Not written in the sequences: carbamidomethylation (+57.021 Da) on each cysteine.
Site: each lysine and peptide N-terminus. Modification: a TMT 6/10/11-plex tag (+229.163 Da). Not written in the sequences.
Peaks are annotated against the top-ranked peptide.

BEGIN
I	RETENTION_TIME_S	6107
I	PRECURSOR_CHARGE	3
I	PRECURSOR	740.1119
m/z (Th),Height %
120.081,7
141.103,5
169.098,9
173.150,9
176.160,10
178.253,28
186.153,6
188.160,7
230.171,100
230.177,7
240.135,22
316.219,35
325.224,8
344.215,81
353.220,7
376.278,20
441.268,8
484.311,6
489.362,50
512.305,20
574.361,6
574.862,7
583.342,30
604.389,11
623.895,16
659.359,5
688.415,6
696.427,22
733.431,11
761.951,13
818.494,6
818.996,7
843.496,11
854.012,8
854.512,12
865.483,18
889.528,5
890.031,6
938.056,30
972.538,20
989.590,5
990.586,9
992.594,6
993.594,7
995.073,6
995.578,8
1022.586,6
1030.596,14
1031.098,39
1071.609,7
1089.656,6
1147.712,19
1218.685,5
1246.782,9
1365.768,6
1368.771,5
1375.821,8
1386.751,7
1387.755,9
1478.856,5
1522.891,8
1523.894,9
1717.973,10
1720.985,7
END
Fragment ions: [(120.081, "immonium F"), (141.103, "internal-PA-28"), (169.098, "internal-PA"), (230.171, "whole tag"), (240.135, "internal-PAA"), (316.219, "a1"), (344.215, "b1"), (353.220, "internal-PAAL"), (376.278, "y1"), (441.268, "b2"), (484.311, "a3"), (489.362, "y2"), (512.305, "b3"), (574.361, "y6^2"), (574.862, "y6^2 iso1"), (583.342, "b4"), (604.389, "y3"), (623.895, "y7^2"), (659.359, "internal-GKED"), (688.415, "y8^2"), (696.427, "b5"), (733.431, "y4"), (761.951, "y9^2"), (818.494, "y10^2"), (818.996, "y10^2 iso1"), (843.496, "b6"), (854.012, "y11^2"), (854.512, "y11^2 iso1"), (865.483, "b12^2"), (889.528, "y12^2"), (890.031, "y12^2 iso1"), (938.056, "y13^2"), (972.538, "b7"), (1071.609, "b8"), (1147.712, "y6"), (1246.782, "y7"), (1375.821, "y8"), (1522.891, "y9"), (1523.894, "y9 iso1")]
Matches:
* NPAALFEVGKEDLK (very strong)
Formula: C93[13C]12H171N20[15N]3O28 | Calculated monoisotopic mass: 2217.2978 Da | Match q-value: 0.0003 | Protein: Smf/DprA SLOG domain-containing protein (Dhaf_0674, B8FVV3) | Location: 50-63 | Taxon: Desulfitobacterium hafniense | Observed mass: 2217.314 Da

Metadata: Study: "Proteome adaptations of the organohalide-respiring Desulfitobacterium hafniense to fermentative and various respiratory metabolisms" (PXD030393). The sample was taken from Desulfitobacterium hafniense DCB-2. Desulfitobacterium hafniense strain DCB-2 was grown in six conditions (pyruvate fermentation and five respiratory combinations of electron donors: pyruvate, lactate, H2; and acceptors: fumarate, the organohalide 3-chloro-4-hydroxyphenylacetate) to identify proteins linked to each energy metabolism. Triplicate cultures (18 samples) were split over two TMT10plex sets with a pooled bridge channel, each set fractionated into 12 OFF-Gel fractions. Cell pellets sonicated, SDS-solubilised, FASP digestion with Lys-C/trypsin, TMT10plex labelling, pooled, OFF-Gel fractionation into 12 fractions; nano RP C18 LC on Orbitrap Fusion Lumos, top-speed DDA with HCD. Recorded for this sample: strain: DCB-2; material: cells; extract: OFF-Gel peptide fraction; fraction: 03. Peptides were generated by digestion with trypsin. Spectra were recorded on Orbitrap Fusion Lumos using HCD fragmentation.